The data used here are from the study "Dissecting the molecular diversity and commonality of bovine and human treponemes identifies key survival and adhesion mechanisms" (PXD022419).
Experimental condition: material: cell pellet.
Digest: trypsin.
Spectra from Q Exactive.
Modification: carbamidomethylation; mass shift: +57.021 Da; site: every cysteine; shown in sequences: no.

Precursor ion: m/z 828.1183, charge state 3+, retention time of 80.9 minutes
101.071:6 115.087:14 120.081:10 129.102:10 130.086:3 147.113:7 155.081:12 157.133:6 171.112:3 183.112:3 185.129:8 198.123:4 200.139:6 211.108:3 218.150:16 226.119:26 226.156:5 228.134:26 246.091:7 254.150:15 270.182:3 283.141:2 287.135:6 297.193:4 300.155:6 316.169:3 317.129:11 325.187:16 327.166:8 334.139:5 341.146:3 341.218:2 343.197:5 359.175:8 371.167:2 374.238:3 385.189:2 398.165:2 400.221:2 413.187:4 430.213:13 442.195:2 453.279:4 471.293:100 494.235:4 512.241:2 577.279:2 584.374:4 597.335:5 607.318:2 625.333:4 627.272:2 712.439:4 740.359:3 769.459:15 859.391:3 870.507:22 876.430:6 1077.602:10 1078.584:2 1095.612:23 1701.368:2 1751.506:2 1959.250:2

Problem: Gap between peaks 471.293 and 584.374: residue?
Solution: That is a gap of 113.081, so it matches leucine or isoleucine (L/I) (residue mass 113.084).

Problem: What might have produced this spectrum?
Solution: INMALFEGLVAIDPQTGGAIPGVAK (firm, 98%)

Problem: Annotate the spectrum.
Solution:
  101.071 imm(Q)
  120.081 imm(F)
  129.102 y1-H2O
  130.086 y1-NH3
  147.113 y1
  155.081 internal PG
  157.133 internal AL-CO
  171.112 internal GL
  185.129 internal AL
  198.123 internal PQ-CO
  200.139 a2
  211.108 b2-NH3
  218.150 y2
  226.119 internal PQ
  228.134 b2
  246.091 internal NM
  254.150 internal PGV
  270.182 internal GLV
  287.135 internal QTG
  300.155 internal EGL
  316.169 internal MAL
  317.129 internal NMA
  325.187 internal PGVA
  327.166 internal PQT
  334.139 internal FEG
  341.146 internal DPQ
  341.218 internal GLVA
  359.175 b3
  374.238 y4
  413.187 b4-NH3
  430.213 b4
  442.195 internal DPQT
  471.293 y5
  584.374 y6
  712.439 y8
  769.459 y9
  870.507 y10
  876.430 b8
  1077.602 y12-H2O
  1078.584 y12-NH3
  1095.612 y12

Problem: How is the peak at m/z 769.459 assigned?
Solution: The ion y9 gives the peak at m/z 769.459; it corresponds to the last 9 residues (GGAIPGVAK), charge 1+.